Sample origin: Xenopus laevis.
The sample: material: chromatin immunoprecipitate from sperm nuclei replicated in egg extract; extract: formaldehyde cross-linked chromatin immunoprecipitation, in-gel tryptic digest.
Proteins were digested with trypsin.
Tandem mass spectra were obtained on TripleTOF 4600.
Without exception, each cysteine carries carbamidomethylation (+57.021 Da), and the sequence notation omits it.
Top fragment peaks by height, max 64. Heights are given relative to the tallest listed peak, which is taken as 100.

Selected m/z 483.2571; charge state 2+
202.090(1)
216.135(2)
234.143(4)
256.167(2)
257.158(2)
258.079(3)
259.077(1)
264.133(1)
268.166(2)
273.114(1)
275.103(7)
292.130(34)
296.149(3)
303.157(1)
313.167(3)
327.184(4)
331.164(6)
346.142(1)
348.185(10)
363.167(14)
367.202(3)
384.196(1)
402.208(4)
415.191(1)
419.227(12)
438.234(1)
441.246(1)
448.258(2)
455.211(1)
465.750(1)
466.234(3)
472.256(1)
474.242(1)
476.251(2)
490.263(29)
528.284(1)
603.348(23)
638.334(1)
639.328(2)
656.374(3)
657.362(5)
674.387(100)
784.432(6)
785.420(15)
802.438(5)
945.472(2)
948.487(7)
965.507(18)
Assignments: y7 at 674.387 | b2 at 292.130 | y5 at 490.263 | y6 at 603.348 | p at 965.507 | y8-NH3 at 785.420 | b3 at 363.167 | y4 at 419.227 | y3 at 348.185 | b2-NH3 at 275.103 | y3-NH3 at 331.164 | y8-H2O at 784.432 | y8 at 802.438 | y7-NH3 at 657.362 | y2 at 234.143 | y7-H2O at 656.374 | AIA internal at 256.167 | a4 at 448.258 | b4 at 476.251 | y2-H2O at 216.135 | a2 at 264.133 | b3-NH3 at 346.142 | y5-H2O at 472.256
Proposed peptides:
* YQAIAANSK: 99%
Intensity explained: 85%
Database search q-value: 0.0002
Residues the ladder does not order: S8-K9